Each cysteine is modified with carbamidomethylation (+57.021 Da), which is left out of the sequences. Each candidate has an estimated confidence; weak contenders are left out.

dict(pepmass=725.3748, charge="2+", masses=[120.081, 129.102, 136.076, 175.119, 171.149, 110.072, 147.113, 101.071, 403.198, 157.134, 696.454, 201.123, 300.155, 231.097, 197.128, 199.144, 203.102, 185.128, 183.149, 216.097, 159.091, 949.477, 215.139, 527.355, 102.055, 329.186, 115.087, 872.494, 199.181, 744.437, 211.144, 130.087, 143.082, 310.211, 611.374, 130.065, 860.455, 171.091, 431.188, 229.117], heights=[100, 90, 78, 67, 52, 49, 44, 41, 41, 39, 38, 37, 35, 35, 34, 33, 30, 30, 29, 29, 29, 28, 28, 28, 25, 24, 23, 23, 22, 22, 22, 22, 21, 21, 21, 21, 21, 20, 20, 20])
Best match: TEEAFQQAVASLR
Est. probability: 90%
Lower-ranked matches: none found
Modifications: none; Chemical formula: C62H100N18O22; Calculated monoisotopic mass: 1448.7260 Da; Precursor error: +6.3 ppm; Intensity explained: 25%; Protein's organism: Neurospora crassa
Peaks accounted for:
imm F	120.081
y1	175.119
imm Q	101.071
b2	231.097
a2	203.102
imm E	102.055
y8	872.494
y7	744.437

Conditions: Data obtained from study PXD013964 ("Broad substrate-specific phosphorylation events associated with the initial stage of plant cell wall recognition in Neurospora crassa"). The sample material stems from Neurospora crassa. Conditions of this sample: strain: FGSC 2489; genotype: wild type; medium: Vogel's salts, pre-grown on 2% sucrose; treatment: glucomannodextrins; dose: 2 mM; time: 2 minute. The enzyme used for digestion was trypsin. MS used: Q Exactive.